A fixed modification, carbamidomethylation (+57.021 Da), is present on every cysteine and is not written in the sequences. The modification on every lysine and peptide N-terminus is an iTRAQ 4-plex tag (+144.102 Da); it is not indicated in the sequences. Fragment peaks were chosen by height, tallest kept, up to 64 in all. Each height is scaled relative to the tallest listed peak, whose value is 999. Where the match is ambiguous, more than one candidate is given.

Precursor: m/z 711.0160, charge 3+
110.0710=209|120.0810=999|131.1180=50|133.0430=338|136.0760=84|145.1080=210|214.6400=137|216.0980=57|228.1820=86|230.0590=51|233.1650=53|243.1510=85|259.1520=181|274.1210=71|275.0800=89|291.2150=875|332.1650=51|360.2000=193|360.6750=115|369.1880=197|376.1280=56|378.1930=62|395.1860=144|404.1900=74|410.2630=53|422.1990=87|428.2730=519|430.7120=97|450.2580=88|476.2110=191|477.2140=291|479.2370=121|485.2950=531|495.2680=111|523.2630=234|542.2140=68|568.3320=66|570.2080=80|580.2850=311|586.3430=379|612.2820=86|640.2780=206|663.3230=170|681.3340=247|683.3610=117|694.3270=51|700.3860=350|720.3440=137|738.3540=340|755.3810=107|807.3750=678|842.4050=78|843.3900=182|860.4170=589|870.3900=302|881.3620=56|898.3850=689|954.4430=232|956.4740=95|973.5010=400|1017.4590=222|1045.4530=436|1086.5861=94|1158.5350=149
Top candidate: NTYGTGCFLLCNTGHK (confidence 0.99)
Modified residues: only the fixed ones | Elemental formula: C86[13C]6H143N25[15N]2O27S2 | Monoisotopic mass: 2130.0230 Da | Error: +1.5 ppm | Explained intensity: 78% | Cleavages seen: 15 of 15 | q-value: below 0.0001 | Protein match: Glycerol kinase (Gk, Q64516) | Protein positions: 283-298 | Taxon: Mus musculus | Precursor neutral mass: 2130.026 Da | Residues the ladder does not order: none
Peak assignments:
| m/z | ion |
|---|---|
| 110.0710 | imm. H |
| 120.0810 | imm. F |
| 133.0430 | imm. C(cam) |
| 136.0760 | imm. Y |
| 145.1080 | whole tag |
| 214.6400 | y2^2+ |
| 216.0980 | int(NT) |
| 243.1510 | y3^2+ |
| 259.1520 | b1 |
| 274.1210 | int(LC) |
| 275.0800 | int(CN) |
| 291.2150 | y1 |
| 360.2000 | b2 |
| 376.1280 | int(CNT) |
| 410.2630 | y2-H2O |
| 422.1990 | y6-NH3^2+ |
| 428.2730 | y2 |
| 430.7120 | y6^2+ |
| 485.2950 | y3 |
| 495.2680 | a3 |
| 523.2630 | b3 |
| 568.3320 | y4-H2O |
| 580.2850 | b4 |
| 586.3430 | y4 |
| 663.3230 | b5-H2O |
| 681.3340 | b5 |
| 683.3610 | y5-NH3 |
| 700.3860 | y5 |
| 720.3440 | b6-H2O |
| 738.3540 | b6 |
| 842.4050 | y6-H2O |
| 843.3900 | y6-NH3 |
| 860.4170 | y6 |
| 870.3900 | a7 |
| 881.3620 | b7-NH3 |
| 898.3850 | b7 |
| 956.4740 | y7-NH3 |
| 973.5010 | y7 |
| 1017.4590 | a8 |
| 1045.4530 | b8 |
| 1086.5861 | y8 |
| 1158.5350 | b9 |

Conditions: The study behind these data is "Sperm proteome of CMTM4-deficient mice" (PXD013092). The origin of the sample is Mus musculus. Sample details: material: sperm; itraq mix: Cmtm4 knockout and wild type. The digest was prepared with trypsin. Run on Q Exactive.